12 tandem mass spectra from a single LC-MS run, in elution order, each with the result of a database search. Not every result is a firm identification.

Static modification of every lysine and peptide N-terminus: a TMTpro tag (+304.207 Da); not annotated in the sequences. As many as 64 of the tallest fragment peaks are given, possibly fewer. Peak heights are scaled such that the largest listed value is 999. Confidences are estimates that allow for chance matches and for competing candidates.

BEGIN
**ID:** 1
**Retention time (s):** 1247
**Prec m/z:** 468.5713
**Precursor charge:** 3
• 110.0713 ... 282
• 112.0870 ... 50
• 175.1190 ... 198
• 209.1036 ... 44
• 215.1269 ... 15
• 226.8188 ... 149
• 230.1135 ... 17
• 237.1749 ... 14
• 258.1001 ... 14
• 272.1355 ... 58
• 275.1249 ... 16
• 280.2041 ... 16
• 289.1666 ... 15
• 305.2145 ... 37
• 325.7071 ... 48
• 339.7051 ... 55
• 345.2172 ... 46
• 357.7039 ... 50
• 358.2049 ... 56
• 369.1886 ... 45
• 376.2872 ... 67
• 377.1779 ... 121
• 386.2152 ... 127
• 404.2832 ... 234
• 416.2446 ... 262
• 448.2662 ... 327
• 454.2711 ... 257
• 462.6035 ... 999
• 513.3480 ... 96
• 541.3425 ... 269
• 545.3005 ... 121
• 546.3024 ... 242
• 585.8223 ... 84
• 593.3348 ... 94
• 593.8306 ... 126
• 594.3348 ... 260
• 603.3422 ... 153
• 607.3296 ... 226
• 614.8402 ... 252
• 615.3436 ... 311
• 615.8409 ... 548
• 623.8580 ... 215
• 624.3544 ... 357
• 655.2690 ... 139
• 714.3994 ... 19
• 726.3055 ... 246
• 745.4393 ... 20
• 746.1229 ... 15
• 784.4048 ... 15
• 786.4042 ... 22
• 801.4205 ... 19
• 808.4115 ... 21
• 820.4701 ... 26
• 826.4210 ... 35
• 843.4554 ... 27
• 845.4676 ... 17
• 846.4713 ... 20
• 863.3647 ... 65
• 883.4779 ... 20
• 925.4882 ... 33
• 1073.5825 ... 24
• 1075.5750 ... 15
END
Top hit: VHHAYDSDR (confidence 99%)
Molecular formula: C54[13C]7H91N17[15N]2O19
Precursor error: +0.5 ppm
Intensity explained: 25%
Neutral mass: 1402.692 Da
Labelled peaks: 175.1190 = y1 | 377.1779 = y3 | 655.2690 = y5 | 726.3055 = y6 | 863.3647 = y7 | 404.2832 = b1 | 541.3425 = b2 | 339.7051 = b3++ | 272.1355 = y2-H2O | 376.2872 = a1 | 513.3480 = a2 | 110.0713 = imm H | 112.0870 = imm R-NH3 | 305.2145 = intact tag

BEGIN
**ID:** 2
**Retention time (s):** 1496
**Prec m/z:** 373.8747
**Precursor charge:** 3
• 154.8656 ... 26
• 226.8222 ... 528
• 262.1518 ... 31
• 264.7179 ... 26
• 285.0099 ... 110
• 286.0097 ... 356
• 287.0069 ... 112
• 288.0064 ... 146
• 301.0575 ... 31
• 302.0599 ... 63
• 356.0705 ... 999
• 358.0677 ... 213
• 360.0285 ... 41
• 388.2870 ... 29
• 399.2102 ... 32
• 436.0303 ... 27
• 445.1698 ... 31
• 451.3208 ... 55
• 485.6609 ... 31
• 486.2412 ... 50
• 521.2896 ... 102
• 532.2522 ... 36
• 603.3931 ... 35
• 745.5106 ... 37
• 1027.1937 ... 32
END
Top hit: TDLSHSR (confidence 90%)
Molecular formula: C40[13C]7H79N13[15N]2O16
Precursor error: +1.6 ppm
Intensity explained: 7%
Neutral mass: 1118.602 Da
Labelled peaks: 262.1518 = y2 | 399.2102 = y3 | 486.2412 = y4 | 521.2896 = b2

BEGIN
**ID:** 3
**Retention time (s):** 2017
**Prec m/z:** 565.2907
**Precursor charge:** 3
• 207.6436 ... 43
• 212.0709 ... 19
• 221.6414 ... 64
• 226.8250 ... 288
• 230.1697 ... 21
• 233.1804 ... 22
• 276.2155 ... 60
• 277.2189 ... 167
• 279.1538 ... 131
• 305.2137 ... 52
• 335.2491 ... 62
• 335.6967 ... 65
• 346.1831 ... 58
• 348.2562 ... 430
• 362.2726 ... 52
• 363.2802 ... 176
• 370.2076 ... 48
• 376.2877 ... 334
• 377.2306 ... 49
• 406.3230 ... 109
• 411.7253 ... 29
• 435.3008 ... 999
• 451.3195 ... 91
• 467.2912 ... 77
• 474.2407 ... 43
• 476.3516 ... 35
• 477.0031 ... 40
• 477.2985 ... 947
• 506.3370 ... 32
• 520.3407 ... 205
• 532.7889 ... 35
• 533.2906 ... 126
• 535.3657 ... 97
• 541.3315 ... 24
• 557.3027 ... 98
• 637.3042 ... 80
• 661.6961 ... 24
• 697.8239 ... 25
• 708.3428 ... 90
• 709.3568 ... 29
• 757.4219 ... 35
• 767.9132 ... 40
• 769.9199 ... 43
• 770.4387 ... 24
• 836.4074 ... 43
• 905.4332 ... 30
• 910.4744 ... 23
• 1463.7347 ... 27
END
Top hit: HDLSTQAYQGGGR (confidence 90%)
Molecular formula: C65[13C]7H113N21[15N]2O24
Precursor error: -0.1 ppm
Intensity explained: 14%
Neutral mass: 1692.850 Da
Labelled peaks: 346.1831 = y4 | 474.2407 = y5 | 637.3042 = y6 | 708.3428 = y7 | 836.4074 = y8 | 221.6414 = b1++ | 557.3027 = b2 | 279.1538 = b2++ | 335.6967 = b3++ | 757.4219 = b4 | 370.2076 = b4-H2O++ | 305.2137 = intact tag

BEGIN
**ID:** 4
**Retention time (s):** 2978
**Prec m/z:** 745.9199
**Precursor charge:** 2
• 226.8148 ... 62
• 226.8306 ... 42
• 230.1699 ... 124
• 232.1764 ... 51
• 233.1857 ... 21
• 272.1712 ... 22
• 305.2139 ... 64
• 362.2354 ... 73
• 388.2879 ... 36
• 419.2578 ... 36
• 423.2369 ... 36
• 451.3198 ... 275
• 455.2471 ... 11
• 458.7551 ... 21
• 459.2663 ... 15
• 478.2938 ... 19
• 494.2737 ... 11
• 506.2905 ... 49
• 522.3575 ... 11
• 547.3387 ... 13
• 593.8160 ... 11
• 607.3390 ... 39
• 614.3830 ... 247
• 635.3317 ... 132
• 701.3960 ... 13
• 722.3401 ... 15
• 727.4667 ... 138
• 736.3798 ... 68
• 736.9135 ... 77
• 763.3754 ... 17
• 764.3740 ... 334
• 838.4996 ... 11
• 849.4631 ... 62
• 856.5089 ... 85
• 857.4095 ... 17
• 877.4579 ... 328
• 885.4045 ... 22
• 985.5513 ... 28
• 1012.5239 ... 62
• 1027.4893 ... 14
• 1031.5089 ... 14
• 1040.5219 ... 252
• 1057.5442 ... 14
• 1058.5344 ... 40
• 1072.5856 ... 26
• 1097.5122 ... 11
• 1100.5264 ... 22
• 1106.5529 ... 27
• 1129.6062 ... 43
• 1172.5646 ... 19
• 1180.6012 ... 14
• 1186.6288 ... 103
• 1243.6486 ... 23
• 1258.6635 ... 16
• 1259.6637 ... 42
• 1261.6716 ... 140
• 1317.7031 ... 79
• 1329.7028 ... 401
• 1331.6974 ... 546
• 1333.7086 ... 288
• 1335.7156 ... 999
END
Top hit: GGSEELYK (confidence 99%)
Molecular formula: C54[13C]14H109N11[15N]4O21
Precursor error: -1.4 ppm
Intensity explained: 42%
Neutral mass: 1489.825 Da
Labelled peaks: 451.3198 = y1 | 614.3830 = y2 | 727.4667 = y3 | 856.5089 = y4 | 985.5513 = y5 | 1072.5856 = y6 | 1129.6062 = y7 | 362.2354 = b1 | 419.2578 = b2 | 506.2905 = b3 | 635.3317 = b4 | 764.3740 = b5 | 877.4579 = b6 | 1040.5219 = b7 | 838.4996 = y4-H2O | 478.2938 = a3 | 607.3390 = a4 | 736.3798 = a5 | 849.4631 = a6 | 1012.5239 = a7 | 736.9135 = prec-H2O++ | 305.2139 = intact tag

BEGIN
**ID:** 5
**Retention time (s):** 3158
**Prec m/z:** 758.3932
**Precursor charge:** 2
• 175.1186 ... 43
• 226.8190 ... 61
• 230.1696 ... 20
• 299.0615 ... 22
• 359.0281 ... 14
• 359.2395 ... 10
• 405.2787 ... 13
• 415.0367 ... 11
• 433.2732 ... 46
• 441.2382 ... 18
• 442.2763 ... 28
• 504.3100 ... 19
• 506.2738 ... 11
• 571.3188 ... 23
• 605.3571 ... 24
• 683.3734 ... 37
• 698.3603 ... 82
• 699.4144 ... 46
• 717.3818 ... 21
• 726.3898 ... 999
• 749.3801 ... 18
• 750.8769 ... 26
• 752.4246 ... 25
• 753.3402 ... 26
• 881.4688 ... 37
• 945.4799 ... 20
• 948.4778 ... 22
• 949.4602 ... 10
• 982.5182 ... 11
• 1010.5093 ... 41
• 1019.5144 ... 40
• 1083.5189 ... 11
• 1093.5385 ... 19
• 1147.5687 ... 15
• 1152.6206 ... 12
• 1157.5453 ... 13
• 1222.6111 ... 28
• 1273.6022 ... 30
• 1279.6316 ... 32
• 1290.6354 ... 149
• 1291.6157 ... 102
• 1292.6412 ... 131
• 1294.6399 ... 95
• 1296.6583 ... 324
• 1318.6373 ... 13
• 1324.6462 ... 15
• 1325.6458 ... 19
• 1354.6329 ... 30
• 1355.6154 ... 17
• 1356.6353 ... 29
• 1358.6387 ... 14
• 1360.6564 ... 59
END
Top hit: QATFEEM(ox)IAR (confidence 90%)
Molecular formula: C59[13C]7H107N15[15N]2O21S
Precursor error: -0.3 ppm
Intensity explained: 49%
Neutral mass: 1514.772 Da
Labelled peaks: 175.1186 = y1 | 359.2395 = y3 | 506.2738 = y4 | 1083.5189 = y9 | 433.2732 = b1 | 504.3100 = b2 | 605.3571 = b3 | 752.4246 = b4 | 881.4688 = b5 | 1010.5093 = b6 | 1157.5453 = b7 | 442.2763 = y4-CH4SO | 571.3188 = y5-CH4SO | 948.4778 = y8-CH4SO | 1019.5144 = y9-CH4SO | 1324.6462 = b9-NH3 | 405.2787 = a1 | 982.5182 = a6 | 726.3898 = prec-CH4SO++ | 749.3801 = prec-H2O++ | 1325.6458 = b9-NH3 isotope

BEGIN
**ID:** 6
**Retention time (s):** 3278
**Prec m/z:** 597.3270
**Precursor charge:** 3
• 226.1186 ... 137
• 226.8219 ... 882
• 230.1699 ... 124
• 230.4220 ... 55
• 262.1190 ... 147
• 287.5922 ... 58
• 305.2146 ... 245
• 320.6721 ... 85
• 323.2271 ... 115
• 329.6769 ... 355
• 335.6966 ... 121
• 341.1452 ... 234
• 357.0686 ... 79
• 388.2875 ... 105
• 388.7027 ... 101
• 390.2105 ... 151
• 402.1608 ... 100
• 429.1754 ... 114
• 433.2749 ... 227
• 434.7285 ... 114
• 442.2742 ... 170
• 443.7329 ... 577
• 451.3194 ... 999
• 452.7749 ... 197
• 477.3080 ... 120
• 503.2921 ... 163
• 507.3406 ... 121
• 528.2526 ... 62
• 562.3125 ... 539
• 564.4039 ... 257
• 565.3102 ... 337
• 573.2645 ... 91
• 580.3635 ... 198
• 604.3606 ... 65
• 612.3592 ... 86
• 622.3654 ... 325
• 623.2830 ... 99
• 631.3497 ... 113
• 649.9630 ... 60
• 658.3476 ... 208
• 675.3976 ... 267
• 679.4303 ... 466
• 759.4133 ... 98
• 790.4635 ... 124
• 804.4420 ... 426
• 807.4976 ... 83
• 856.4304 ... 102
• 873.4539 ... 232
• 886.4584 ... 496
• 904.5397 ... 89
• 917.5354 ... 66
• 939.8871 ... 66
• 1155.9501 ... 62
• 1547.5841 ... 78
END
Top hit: QELEINQQLSQR (confidence 99%)
Molecular formula: C69[13C]7H129N21[15N]2O26
Precursor error: -3.5 ppm
Intensity explained: 24%
Neutral mass: 1788.959 Da
Labelled peaks: 390.2105 = y3 | 503.2921 = y4 | 631.3497 = y5 | 759.4133 = y6 | 873.4539 = y7 | 433.2749 = b1 | 562.3125 = b2 | 675.3976 = b3 | 804.4420 = b4 | 917.5354 = b5 | 856.4304 = y7-NH3 | 305.2146 = intact tag

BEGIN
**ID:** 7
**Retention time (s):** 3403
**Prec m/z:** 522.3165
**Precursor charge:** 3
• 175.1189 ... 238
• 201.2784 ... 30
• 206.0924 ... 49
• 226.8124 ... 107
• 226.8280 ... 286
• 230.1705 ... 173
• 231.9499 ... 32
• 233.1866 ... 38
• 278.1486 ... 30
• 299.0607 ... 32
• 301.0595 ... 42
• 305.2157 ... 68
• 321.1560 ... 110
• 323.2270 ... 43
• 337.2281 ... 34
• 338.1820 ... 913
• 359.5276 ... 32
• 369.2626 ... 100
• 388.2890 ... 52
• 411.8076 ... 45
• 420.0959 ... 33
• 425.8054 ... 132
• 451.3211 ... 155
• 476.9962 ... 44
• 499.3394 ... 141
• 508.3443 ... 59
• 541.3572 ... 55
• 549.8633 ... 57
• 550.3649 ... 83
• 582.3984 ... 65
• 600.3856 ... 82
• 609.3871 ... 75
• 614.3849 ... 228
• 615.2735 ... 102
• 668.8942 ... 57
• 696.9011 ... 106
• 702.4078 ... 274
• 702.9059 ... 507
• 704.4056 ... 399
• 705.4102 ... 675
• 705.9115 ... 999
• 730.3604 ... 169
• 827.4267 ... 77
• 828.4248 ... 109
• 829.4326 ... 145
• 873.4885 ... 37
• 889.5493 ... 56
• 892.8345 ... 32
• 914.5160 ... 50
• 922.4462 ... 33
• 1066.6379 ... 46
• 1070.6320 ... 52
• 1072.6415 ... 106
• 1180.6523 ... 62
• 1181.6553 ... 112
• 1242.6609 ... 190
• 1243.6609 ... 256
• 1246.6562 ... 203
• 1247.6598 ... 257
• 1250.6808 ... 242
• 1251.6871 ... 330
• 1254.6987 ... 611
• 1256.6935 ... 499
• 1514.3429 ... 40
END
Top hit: KIFTEYR (confidence 99%)
Molecular formula: C61[13C]14H119N13[15N]4O18
Precursor error: +0.4 ppm
Intensity explained: 20%
Neutral mass: 1563.928 Da
Labelled peaks: 175.1189 = y1 | 338.1820 = y2 | 828.4248 = y6 | 369.2626 = b1++ | 425.8054 = b2++ | 499.3394 = b3++ | 549.8633 = b4++ | 614.3849 = b5++ | 321.1560 = y2-NH3 | 305.2157 = intact tag

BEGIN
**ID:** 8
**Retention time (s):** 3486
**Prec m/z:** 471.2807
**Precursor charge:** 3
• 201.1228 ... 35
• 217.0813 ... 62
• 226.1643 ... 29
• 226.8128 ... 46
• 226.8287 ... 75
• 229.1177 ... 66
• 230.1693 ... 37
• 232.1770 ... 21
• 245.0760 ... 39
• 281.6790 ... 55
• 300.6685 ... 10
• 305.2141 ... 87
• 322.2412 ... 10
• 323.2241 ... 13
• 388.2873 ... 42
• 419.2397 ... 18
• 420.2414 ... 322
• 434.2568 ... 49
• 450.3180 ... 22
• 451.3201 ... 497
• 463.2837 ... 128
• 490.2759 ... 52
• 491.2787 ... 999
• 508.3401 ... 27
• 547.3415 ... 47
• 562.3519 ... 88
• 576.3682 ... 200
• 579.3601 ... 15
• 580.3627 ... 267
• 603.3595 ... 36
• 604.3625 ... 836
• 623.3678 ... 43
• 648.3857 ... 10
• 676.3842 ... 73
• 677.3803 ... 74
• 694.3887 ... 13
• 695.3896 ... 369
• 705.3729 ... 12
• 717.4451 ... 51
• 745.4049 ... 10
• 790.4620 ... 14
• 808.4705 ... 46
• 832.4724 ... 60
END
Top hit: DAILDEK (confidence 99%)
Molecular formula: C50[13C]14H108N10[15N]4O20
Precursor error: -0.9 ppm
Intensity explained: 86%
Neutral mass: 1410.820 Da
Labelled peaks: 451.3201 = y1 | 226.1643 = y1++ | 580.3627 = y2 | 695.3896 = y3 | 808.4705 = y4 | 420.2414 = b1 | 491.2787 = b2 | 604.3625 = b3 | 717.4451 = b4 | 832.4724 = b5 | 562.3519 = y2-H2O | 281.6790 = y2-H2O++ | 677.3803 = y3-H2O | 790.4620 = y4-H2O | 463.2837 = a2 | 576.3682 = a3 | 201.1228 = internal-LD-CO | 217.0813 = internal-DE-CO | 229.1177 = internal-LD | 245.0760 = internal-DE | 305.2141 = intact tag

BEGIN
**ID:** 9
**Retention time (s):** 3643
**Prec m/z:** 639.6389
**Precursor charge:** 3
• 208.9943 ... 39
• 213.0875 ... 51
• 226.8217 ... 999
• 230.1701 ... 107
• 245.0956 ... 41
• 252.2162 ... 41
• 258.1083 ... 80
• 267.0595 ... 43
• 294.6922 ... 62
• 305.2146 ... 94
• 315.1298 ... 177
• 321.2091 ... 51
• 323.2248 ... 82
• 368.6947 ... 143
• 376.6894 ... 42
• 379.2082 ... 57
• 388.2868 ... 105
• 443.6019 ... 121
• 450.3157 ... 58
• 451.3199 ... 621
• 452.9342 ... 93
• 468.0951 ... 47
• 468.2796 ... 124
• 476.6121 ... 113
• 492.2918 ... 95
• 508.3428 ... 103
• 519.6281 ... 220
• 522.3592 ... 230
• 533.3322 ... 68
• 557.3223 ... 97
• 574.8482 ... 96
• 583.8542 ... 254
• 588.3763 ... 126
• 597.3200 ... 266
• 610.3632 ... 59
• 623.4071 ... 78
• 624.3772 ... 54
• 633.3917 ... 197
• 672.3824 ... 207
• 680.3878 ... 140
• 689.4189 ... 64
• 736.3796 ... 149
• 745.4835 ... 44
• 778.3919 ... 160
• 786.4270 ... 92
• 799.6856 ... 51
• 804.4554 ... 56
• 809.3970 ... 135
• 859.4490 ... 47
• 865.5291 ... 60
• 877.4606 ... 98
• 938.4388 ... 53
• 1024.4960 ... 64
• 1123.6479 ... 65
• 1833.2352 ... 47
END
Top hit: YEPDEENPM(ox)LGFR (confidence 90%)
Molecular formula: C78[13C]7H126N18[15N]2O28S
Precursor error: +0.1 ppm
Intensity explained: 21%
Neutral mass: 1915.895 Da
Labelled peaks: 379.2082 = y3 | 492.2918 = y4 | 736.3796 = y6 | 368.6947 = y6++ | 468.2796 = b1 | 597.3200 = b2 | 809.3970 = b4 | 938.4388 = b5 | 672.3824 = y6-CH4SO | 786.4270 = y7-CH4SO | 305.2146 = intact tag

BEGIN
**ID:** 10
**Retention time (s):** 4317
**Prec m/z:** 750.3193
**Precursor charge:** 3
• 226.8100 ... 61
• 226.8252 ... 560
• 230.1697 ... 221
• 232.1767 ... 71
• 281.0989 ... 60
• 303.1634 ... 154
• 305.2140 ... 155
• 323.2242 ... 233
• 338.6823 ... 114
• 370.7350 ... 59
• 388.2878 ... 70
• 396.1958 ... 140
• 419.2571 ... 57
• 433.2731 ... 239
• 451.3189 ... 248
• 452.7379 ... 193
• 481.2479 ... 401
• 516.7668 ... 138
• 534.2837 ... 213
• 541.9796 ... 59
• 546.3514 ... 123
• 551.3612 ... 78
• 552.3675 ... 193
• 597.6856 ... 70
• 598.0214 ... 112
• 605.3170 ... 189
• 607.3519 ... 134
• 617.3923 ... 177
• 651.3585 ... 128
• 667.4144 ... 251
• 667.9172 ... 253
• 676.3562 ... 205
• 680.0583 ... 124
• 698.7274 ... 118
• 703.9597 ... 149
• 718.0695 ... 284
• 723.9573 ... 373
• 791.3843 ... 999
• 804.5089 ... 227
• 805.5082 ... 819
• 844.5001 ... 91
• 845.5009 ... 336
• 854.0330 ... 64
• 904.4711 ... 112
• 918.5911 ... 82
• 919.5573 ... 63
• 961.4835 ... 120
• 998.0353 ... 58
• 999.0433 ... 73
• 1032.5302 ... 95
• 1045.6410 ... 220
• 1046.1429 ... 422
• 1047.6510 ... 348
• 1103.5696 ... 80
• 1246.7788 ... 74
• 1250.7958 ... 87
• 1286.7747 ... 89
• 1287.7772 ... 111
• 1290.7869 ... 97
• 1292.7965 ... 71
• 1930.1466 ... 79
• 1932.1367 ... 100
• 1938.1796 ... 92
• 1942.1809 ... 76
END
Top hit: NDAADLGAAGGMGGMGGM(ox)GGMM (confidence 30%); else NDAADLGAAGGM(ox)GGMGGMGGMM (confidence 25%); else NDAADLGAAGGMGGM(ox)GGMGGMM (confidence 25%); else NDAADLGAAGGMGGMGGMGGM(ox)M (confidence 5%)
Neutral mass: 2247.936 Da
Labelled peaks, assuming the first: 281.0989 = y2 | 419.2571 = b1 | 534.2837 = b2 | 605.3170 = b3 | 676.3562 = b4 | 791.3843 = b5 | 904.4711 = b6 | 961.4835 = b7 | 1032.5302 = b8 | 1103.5696 = b9 | 305.2140 = intact tag

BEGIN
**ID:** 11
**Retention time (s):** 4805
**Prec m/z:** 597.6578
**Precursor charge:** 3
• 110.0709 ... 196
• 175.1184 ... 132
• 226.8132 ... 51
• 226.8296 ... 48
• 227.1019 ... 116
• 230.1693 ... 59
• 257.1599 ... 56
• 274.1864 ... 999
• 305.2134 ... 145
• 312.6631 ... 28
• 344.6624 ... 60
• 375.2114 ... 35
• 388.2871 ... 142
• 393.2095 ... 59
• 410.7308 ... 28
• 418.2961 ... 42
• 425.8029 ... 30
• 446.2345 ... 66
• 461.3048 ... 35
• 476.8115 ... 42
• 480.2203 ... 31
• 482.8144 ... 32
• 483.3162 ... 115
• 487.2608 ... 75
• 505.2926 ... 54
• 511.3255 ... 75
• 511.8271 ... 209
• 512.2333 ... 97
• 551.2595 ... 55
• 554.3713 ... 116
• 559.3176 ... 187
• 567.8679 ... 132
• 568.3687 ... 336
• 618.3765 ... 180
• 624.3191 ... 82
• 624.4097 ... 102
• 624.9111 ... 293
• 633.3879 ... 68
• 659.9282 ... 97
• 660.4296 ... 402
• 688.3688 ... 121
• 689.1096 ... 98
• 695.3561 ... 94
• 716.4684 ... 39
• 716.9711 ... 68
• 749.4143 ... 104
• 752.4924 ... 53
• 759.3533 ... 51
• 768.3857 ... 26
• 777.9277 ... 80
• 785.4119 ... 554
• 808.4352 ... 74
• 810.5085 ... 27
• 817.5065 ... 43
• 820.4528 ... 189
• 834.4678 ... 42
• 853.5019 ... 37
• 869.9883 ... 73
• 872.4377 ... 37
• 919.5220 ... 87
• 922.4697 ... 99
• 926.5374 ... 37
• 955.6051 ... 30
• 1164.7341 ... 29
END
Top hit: AELMAVLAHAGM(ox)TR (confidence 99%)
Molecular formula: C70[13C]7H132N20[15N]2O22S2
Precursor error: +0.7 ppm
Intensity explained: 23%
Neutral mass: 1789.952 Da
Labelled peaks: 175.1184 = y1 | 480.2203 = y4 | 551.2595 = y5 | 344.6624 = y6++ | 759.3533 = y7 | 872.4377 = y8 | 505.2926 = b2 | 618.3765 = b3 | 749.4143 = b4 | 820.4528 = b5 | 919.5220 = b6 | 487.2608 = y5-CH4SO | 624.3191 = y6-CH4SO | 312.6631 = y6-CH4SO++ | 695.3561 = y7-CH4SO | 808.4352 = y8-CH4SO | 110.0709 = imm H | 305.2134 = intact tag
Further peaks fit a co-eluting peptide: LKDGLLAIAEKHPEIGDVR/5 at m/z 598.16, with 274.1864 = y2 | 446.2345 = y4 | 559.3176 = y5 | 785.4119 = y7 | 922.4697 = y8

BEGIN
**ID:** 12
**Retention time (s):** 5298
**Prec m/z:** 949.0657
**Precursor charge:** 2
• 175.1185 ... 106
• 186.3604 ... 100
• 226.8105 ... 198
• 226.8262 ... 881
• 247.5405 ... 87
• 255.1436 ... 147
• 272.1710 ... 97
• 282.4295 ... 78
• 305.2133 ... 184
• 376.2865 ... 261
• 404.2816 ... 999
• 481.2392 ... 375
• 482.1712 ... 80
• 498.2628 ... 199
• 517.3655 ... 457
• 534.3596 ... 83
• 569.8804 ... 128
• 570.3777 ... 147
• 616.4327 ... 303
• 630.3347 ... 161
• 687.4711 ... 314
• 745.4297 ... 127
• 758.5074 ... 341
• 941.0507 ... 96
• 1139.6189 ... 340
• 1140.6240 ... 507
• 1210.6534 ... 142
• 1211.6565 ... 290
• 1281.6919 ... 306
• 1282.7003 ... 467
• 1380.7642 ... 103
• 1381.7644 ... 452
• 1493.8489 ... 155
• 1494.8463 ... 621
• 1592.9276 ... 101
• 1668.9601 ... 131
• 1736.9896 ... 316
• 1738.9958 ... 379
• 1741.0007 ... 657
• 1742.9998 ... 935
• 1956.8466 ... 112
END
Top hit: VIVAAPVIAELNMPR (confidence 99%)
Molecular formula: C80[13C]7H150N20[15N]2O22S
Precursor error: -1.2 ppm
Intensity explained: 41%
Neutral mass: 1896.117 Da
Labelled peaks: 175.1185 = y1 | 272.1710 = y2 | 630.3347 = y5 | 1139.6189 = y10 | 1210.6534 = y11 | 1281.6919 = y12 | 1380.7642 = y13 | 1493.8489 = y14 | 404.2816 = b1 | 517.3655 = b2 | 616.4327 = b3 | 687.4711 = b4 | 758.5074 = b5 | 255.1436 = y2-NH3 | 376.2865 = a1 | 305.2133 = intact tag | 1282.7003 = y12 isotope

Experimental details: Protease for the digest: trypsin. Recorded on Orbitrap Fusion Lumos.